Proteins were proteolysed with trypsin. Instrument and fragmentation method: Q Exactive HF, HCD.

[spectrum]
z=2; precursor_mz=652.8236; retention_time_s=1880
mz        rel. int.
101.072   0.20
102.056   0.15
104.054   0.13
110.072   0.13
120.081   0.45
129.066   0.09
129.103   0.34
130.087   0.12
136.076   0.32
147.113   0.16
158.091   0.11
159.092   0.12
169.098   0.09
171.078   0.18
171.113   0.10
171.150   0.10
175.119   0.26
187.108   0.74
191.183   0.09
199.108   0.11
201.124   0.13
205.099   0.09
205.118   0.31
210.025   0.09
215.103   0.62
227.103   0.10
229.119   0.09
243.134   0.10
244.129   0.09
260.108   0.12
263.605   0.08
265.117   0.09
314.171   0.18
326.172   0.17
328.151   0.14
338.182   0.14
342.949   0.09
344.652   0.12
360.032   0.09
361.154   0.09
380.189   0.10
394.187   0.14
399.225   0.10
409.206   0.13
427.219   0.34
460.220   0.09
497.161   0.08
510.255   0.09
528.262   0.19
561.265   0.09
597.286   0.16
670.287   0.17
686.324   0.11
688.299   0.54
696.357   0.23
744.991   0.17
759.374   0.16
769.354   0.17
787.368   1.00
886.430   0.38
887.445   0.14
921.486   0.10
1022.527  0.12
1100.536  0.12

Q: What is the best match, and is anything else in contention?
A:
1) TPEVTC(cam)VVVDVS - 0.99

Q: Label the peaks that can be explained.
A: immonium E at 102.056 | a2 at 171.113 | y2-18 at 187.108 | b2 at 199.108 | y2 at 205.118 | internal VVD at 314.171 | internal PEV at 326.172 | b3 at 328.151 | internal VTC(cam) at 361.154 | a4 at 399.225 | b4-18 at 409.206 | b4 at 427.219 | internal VTC(cam)V at 460.220 | b5-18 at 510.255 | b5 at 528.262 | b6-18 at 670.287 | internal PEVTC(cam)V at 686.324 | b6 at 688.299 | y7-18 at 759.374 | b7-18 at 769.354 | b7 at 787.368 | b8 at 886.430 | b10 at 1100.536

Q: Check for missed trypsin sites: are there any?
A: Missed cleavages: none.

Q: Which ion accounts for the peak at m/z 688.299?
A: The ion observed at m/z 688.299 is b6. It represents the first 6 residues (TPEVTC), charge 1+.

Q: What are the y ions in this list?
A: y2.

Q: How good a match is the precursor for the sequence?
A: Calculated m/z 652.8238 implies an error of -0.2 ppm.